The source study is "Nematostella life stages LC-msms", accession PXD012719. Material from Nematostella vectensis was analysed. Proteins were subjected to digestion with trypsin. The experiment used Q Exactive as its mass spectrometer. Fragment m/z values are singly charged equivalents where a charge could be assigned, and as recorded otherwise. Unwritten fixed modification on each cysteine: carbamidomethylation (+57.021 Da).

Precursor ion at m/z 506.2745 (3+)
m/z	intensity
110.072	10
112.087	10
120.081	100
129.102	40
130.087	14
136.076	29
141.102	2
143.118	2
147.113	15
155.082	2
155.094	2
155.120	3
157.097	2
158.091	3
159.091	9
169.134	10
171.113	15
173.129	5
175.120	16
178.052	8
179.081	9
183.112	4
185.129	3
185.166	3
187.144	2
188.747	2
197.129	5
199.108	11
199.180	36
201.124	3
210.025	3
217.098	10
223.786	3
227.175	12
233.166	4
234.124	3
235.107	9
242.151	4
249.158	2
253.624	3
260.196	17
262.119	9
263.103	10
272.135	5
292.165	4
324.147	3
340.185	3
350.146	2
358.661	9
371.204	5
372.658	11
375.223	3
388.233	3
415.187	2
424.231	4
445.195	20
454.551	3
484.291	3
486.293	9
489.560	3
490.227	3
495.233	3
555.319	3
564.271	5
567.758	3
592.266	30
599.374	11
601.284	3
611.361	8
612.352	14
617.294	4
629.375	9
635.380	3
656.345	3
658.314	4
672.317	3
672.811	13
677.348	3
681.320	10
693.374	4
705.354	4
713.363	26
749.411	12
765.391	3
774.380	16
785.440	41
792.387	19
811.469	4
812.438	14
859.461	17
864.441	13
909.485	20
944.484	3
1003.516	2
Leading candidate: unassigned